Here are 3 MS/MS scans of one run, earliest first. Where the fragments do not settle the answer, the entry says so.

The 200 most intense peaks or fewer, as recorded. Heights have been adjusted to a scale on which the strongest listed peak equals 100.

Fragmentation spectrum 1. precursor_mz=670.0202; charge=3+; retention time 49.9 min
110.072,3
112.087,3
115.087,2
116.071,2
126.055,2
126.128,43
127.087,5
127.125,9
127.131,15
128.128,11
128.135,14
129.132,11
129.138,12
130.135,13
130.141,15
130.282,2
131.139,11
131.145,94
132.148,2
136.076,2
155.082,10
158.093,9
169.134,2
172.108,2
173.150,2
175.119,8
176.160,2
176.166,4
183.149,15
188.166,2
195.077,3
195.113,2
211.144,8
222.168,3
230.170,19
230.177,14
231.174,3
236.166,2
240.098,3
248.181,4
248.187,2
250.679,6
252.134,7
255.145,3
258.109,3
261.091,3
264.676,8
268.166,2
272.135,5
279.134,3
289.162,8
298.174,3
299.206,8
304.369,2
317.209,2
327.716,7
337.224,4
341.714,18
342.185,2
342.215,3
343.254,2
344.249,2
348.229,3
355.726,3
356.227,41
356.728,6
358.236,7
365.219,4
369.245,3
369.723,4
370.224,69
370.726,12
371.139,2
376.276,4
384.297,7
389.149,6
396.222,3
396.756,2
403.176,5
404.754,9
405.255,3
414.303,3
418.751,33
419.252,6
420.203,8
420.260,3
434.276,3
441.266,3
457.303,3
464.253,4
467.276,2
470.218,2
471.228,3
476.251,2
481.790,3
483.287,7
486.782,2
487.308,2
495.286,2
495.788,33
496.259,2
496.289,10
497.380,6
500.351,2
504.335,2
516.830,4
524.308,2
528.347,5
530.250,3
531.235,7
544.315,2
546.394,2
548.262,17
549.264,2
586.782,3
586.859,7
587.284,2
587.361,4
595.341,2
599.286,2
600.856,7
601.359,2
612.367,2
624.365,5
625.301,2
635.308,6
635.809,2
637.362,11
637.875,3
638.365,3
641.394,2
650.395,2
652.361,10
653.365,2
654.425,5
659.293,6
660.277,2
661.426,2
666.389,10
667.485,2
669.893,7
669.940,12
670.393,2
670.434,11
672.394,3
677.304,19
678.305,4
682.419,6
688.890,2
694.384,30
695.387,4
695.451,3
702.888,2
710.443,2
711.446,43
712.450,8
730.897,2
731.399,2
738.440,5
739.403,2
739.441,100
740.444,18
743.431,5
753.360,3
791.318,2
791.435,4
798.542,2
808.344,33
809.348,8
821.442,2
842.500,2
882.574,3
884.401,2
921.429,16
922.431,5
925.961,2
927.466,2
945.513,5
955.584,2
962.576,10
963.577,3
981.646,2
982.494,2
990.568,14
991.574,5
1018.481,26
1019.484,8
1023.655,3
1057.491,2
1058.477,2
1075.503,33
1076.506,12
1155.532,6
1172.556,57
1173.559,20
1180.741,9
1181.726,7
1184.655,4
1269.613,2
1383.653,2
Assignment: (tmt)-R(me2)GGPGGPPGPLMEQMGGR
Probability correct: 90%
Calculated mass: 2007.0345 Da
Mass error: +2.1 ppm
Stretches of unproven order: none
Labelled peaks:
  175.119 y1
  289.162 y3
  420.203 y4
  548.262 y5
  677.304 y6
  808.344 y7
  921.429 y8
  1018.481 y9
  1075.503 y10
  1172.556 y11
  586.782 y11 2+
  1269.613 y12
  635.308 y12 2+
  1383.653 y14
  414.303 b1
  236.166 b2 2+
  528.347 b3
  264.676 b3 2+
  682.419 b5
  341.714 b5 2+
  739.441 b6
  370.224 b6 2+
  418.751 b7 2+
  467.276 b8 2+
  990.568 b9
  495.788 b9 2+
  544.315 b10 2+
  600.856 b11 2+
  730.897 b13 2+
  158.093 y1-NH3
  272.135 y3-NH3
  403.176 y4-NH3
  531.235 y5-NH3
  659.293 y6-H2O
  660.277 y6-NH3
  791.318 y7-NH3
  1057.491 y10-H2O
  1058.477 y10-NH3
  1155.532 y11-NH3
  486.782 b9-H2O 2+
  500.351 a3
  654.425 a5
  711.446 a6
  962.576 a9
  127.087 int(GP-CO)
  155.082 int(GP)
  183.149 int(PL-CO)
  195.113 int(PP)
  211.144 int(PL)
  240.098 int(EQ-H2O)
  252.134 int(GPP)
  258.109 int(EQ)
  261.091 int(ME)
  268.166 int(GPL)
  342.185 int(PLM)
  365.219 int(PGPL)
  371.139 int(MEQ-H2O)
  389.149 int(MEQ)
  471.228 int(PLME)
  496.259 int(PGPLM)
  599.286 int(PLMEQ)
  625.301 int(PGPLME)
  112.087 immonium R-NH3
  230.170 intact tag
  126.128 reporter ion
  127.125 reporter ion
  127.131 reporter ion
  128.128 reporter ion
  128.135 reporter ion
  129.132 reporter ion
  129.138 reporter ion
  130.135 reporter ion
  130.141 reporter ion
  131.139 reporter ion
  131.145 reporter ion
  132.148 reporter ion M+1
  231.174 intact tag M+1
  342.215 b5 2+ M+1
  370.726 b6 2+ M+1
  419.252 b7 2+ M+1
  496.289 b9 2+ M+1
  549.264 y5 M+1
  587.284 y11 2+ M+1
  601.359 b11 2+ M+1
  635.809 y12 2+ M+1
  678.305 y6 M+1
  712.450 a6 M+1
  731.399 b13 2+ M+1
  740.444 b6 M+1
  809.348 y7 M+1
  922.431 y8 M+1
  963.577 a9 M+1
  991.574 b9 M+1
  1019.484 y9 M+1
  1076.506 y10 M+1
  1173.559 y11 M+1

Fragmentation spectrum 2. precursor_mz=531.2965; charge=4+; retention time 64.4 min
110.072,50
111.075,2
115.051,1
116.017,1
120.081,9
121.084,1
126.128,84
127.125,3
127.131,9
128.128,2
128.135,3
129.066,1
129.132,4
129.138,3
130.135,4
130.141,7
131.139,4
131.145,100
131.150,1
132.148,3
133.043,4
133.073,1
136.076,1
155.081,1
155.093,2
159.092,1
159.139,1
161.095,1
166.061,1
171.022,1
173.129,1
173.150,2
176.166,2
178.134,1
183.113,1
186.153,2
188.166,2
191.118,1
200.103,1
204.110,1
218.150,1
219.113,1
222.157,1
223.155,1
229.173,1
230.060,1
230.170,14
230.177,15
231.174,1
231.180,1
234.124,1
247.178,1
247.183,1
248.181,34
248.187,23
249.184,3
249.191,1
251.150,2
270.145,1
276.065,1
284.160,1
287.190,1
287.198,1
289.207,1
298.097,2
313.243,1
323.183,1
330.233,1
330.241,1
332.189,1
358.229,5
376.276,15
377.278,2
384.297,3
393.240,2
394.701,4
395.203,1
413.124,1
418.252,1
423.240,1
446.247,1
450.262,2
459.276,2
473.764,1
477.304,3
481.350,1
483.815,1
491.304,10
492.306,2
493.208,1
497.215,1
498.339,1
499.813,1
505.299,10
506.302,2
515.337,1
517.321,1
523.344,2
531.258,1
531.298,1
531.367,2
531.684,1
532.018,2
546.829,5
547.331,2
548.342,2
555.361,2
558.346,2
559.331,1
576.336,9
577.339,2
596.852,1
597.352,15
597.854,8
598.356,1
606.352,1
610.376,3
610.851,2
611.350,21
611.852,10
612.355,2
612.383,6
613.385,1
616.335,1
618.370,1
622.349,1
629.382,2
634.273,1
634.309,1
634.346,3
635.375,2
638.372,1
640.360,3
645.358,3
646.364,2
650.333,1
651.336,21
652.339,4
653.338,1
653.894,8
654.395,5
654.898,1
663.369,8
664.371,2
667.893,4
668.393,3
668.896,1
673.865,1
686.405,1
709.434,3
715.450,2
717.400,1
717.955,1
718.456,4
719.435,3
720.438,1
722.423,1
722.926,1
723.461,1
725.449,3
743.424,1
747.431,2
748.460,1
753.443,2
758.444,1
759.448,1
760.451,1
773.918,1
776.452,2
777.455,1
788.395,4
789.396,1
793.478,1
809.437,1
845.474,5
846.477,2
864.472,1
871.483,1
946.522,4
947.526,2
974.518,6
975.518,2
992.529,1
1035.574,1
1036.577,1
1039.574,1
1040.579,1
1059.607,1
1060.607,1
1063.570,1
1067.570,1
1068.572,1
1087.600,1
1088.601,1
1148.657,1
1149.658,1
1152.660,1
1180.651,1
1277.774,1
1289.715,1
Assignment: not identified

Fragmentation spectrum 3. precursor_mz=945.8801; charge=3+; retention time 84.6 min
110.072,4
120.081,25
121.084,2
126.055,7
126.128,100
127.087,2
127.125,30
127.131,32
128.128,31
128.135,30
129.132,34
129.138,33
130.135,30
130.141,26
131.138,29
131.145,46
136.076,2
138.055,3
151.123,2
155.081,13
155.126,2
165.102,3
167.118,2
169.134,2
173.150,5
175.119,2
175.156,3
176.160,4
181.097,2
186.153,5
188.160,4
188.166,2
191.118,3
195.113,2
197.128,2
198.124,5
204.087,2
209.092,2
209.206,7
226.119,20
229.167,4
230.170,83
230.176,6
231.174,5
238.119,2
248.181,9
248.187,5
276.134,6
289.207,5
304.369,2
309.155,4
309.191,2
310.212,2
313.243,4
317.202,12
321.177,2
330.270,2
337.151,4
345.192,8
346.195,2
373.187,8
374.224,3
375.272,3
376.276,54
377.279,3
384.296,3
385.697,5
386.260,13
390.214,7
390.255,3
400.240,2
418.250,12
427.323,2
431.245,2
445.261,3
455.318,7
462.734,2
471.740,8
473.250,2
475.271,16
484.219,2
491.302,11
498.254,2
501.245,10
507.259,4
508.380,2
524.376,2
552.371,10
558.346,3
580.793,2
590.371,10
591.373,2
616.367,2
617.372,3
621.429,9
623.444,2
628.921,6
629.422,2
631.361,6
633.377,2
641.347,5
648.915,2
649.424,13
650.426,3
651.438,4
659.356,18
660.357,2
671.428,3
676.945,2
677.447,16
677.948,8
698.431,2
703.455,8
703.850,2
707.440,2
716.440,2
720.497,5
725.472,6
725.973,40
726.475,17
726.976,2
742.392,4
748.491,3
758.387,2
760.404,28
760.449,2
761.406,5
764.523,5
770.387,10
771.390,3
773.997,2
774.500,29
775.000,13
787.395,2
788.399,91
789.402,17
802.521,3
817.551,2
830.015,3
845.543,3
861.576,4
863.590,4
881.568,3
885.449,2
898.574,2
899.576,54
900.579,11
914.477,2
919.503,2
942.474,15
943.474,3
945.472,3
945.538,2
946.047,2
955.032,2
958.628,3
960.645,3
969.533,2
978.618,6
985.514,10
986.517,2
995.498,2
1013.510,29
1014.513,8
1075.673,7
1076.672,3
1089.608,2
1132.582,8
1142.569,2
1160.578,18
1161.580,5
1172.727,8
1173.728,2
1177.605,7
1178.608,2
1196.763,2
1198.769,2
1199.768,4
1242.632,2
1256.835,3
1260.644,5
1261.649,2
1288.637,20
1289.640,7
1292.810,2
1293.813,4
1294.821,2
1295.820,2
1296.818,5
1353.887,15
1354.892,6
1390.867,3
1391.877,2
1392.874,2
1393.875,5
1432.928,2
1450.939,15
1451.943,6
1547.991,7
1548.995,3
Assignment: (tmt)-STGPSEPGAFQPPPK(tmt)PVIVDK(tmt)
Probability correct: 99%
Calculated mass: 2834.6151 Da
Mass error: +1.2 ppm
Stretches of unproven order: P4-S5
Labelled peaks:
  376.276 y1
  491.302 y2
  590.371 y3
  703.455 y4
  802.521 y5
  899.576 y6
  1256.835 y7
  628.921 y7 2+
  1353.887 y8
  677.447 y8 2+
  1450.939 y9
  725.973 y9 2+
  1547.991 y10
  774.500 y10 2+
  317.202 b1
  418.250 b2
  475.271 b3
  659.356 b5
  788.399 b6
  885.449 b7
  942.474 b8
  1013.510 b9
  1160.578 b10
  1288.637 b11
  881.568 y6-H2O
  1432.928 y9-H2O
  830.015 y11-NH3 2+
  400.240 b2-H2O
  641.347 b5-H2O
  770.387 b6-H2O
  995.498 b9-H2O
  1142.569 b10-H2O
  289.207 a1
  390.255 a2
  631.361 a5
  760.404 a6
  914.477 a8
  985.514 a9
  1132.582 a10
  1260.644 a11
  127.087 int(GP-CO)
  155.081 int(GP)
  167.118 int(PP-CO)
  169.134 int(PV-CO)
  195.113 int(PP)
  197.128 int(PV)
  198.124 int(QP-CO)
  226.119 int(QP)
  276.134 int(FQ)
  310.212 int(PVI)
  373.187 int(FQP)
  427.323 int(PK(tmt)-CO)
  455.318 int(PK(tmt))
  501.245 int(PGAFQ)
  552.371 int(PPK(tmt))
  649.424 int(PPPK(tmt))
  651.438 int(PK(tmt)PV)
  748.491 int(PPK(tmt)PV)
  764.523 int(PK(tmt)PVI)
  845.543 int(PPPK(tmt)PV)
  861.576 int(PPK(tmt)PVI)
  863.590 int(PK(tmt)PVIV)
  120.081 immonium F
  230.170 intact tag
  126.128 reporter ion
  127.125 reporter ion
  127.131 reporter ion
  128.128 reporter ion
  128.135 reporter ion
  129.132 reporter ion
  129.138 reporter ion
  130.135 reporter ion
  130.141 reporter ion
  131.138 reporter ion
  131.145 reporter ion
  121.084 immonium F M+1
  231.174 intact tag M+1
  377.279 y1 M+1
  591.373 y3 M+1
  629.422 y7 2+ M+1
  650.426 int(PPPK(tmt)) M+1
  660.357 b5 M+1
  677.948 y8 2+ M+1
  726.475 y9 2+ M+1
  726.976 y9 2+ M+2
  761.406 a6 M+1
  771.390 b6-H2O M+1
  775.000 y10 2+ M+1
  789.402 b6 M+1
  900.579 y6 M+1
  943.474 b8 M+1
  986.517 a9 M+1
  1014.513 b9 M+1
  1161.580 b10 M+1
  1261.649 a11 M+1
  1289.640 b11 M+1
  1354.892 y8 M+1
  1451.943 y9 M+1
  1548.995 y10 M+1

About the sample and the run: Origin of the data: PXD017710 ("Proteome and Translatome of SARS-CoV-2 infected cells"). The material is from Homo sapiens. Sample conditions: run type: fraction series; material: cells; fraction: 6. Proteolytic enzyme: trypsin. Fragmentation by HCD; spectra measured on Q Exactive HF.